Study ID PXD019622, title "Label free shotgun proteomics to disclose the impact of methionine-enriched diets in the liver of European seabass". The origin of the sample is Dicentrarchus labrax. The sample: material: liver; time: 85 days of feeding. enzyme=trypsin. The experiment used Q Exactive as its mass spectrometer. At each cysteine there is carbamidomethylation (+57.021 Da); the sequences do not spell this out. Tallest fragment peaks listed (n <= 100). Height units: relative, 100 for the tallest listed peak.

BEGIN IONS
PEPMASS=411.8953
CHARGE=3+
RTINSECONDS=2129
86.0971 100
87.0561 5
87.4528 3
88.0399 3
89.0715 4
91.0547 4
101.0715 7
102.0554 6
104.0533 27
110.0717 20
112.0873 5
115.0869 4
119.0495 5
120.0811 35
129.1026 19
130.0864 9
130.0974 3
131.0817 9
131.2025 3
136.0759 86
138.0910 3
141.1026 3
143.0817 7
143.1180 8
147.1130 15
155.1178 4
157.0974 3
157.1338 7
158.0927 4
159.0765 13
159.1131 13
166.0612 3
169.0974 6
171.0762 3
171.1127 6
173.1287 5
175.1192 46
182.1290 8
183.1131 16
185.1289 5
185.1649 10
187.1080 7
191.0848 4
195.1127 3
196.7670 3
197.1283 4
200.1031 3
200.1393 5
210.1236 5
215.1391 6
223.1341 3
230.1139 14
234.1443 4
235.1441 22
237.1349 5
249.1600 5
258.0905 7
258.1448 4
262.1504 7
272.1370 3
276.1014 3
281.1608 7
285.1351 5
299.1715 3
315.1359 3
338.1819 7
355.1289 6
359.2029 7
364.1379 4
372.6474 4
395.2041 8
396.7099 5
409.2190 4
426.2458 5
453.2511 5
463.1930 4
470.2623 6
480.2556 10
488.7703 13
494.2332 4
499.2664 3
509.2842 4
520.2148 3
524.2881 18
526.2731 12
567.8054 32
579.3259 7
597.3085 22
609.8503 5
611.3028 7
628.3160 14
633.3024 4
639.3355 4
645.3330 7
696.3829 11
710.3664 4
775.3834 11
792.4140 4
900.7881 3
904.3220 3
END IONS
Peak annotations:
y1 175.1192
y3++ 223.1341
y6 792.4140
y6++ 396.7099
y7++ 453.2511
y8++ 488.7703
y9++ 524.2881
y10++ 567.8054
b2 187.1080
b3 258.1448
y1-NH3 158.0927
y5-NH3 628.3160
y6-NH3 775.3834
y8-NH3++ 480.2556
b2-H2O 169.0974
a2 159.1131
int(SAA) 230.1139
imm. L/I 86.0971
imm. N 87.0561
imm. E 102.0554
imm. R-NH3 112.0873
imm. F 120.0811
Peptide: VSAALFAENRR
Estimated probability: 0.99
Molecular formula: C53H88N18O16
Matched intensity: 38%
Species: Dicentrarchus labrax